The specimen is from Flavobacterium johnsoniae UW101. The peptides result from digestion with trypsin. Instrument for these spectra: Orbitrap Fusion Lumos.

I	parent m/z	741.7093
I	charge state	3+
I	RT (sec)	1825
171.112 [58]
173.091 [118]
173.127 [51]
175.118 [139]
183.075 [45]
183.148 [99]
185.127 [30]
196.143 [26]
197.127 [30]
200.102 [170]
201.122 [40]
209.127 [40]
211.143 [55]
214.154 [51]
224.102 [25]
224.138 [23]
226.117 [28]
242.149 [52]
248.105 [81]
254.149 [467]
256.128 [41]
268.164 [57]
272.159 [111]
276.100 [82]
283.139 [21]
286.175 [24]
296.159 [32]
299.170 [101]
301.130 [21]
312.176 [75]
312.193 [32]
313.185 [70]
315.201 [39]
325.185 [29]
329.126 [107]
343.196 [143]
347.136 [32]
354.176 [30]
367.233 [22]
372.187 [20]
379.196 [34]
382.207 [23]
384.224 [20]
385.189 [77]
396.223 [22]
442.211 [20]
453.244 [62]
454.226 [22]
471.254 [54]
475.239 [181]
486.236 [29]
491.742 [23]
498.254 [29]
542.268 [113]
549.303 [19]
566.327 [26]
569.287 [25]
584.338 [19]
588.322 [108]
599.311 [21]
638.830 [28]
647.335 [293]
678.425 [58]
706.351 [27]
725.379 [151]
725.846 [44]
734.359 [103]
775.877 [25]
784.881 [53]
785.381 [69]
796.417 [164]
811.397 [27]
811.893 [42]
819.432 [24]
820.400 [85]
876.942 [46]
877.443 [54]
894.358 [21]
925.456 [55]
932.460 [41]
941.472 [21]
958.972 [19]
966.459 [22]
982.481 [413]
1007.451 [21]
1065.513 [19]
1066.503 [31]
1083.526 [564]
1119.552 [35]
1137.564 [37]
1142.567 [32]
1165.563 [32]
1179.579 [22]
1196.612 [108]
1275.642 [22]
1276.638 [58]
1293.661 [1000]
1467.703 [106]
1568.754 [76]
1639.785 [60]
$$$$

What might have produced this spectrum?
  ATVAQIATC(+71.04)PITGEAHLYHR [0.90]

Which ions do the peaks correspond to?
175.118 = y1; 312.176 = y2; 475.239 = y3; 588.322 = y4; 725.379 = y5; 796.417 = y6; 925.456 = y7; 982.481 = y8; 491.742 = y8^2; 1083.526 = y9; 542.268 = y9^2; 1196.612 = y10; 1293.661 = y11; 647.335 = y11^2; 1467.703 = y12; 734.359 = y12^2; 1568.754 = y13; 784.881 = y13^2; 1639.785 = y14; 820.400 = y14^2; 876.942 = y15^2; 173.091 = b2; 272.159 = b3; 343.196 = b4; 471.254 = b5; 584.338 = b6; 1065.513 = y9-H2O; 1066.503 = y9-NH3; 1179.579 = y10-NH3; 1275.642 = y11-H2O; 1276.638 = y11-NH3; 725.846 = y12-NH3^2; 775.877 = y13-H2O^2; 811.397 = y14-H2O^2; 811.893 = y14-NH3^2; 932.460 = y16-NH3^2; 254.149 = b3-H2O; 325.185 = b4-H2O; 453.244 = b5-H2O; 454.226 = b5-NH3; 566.327 = b6-H2O; 315.201 = a4; 171.112 = int. VA; 173.127 = int. TV-CO; 183.148 = int. PI-CO; 185.127 = int. IA; 200.102 = int. AQ; 201.122 = int. TV; 211.143 = int. PI; 214.154 = int. QI-CO; 242.149 = int. QI; 248.105 = int. TC(+71.04)-CO; 268.164 = int. IAT-H2O; 276.100 = int. TC(+71.04); 286.175 = int. IAT; 299.170 = int. VAQ; 301.130 = int. YH; 312.193 = int. PIT; 313.185 = int. AQI; 329.126 = int. ATC(+71.04)-H2O; 347.136 = int. ATC(+71.04); 384.224 = int. AQIA; 385.189 = int. C(+71.04)PI; 486.236 = int. TC(+71.04)PI; 498.254 = int. PITGE; 569.287 = int. PITGEA; 785.381 = y13^2 iso1; 877.443 = y15^2 iso1

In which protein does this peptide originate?
Large ribosomal subunit protein bL32 (rpmF, A5FM90), residues 22 to 41.

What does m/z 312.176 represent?
Identity of m/z 312.176: y2 - the last 2 residues (HR), charge 1+.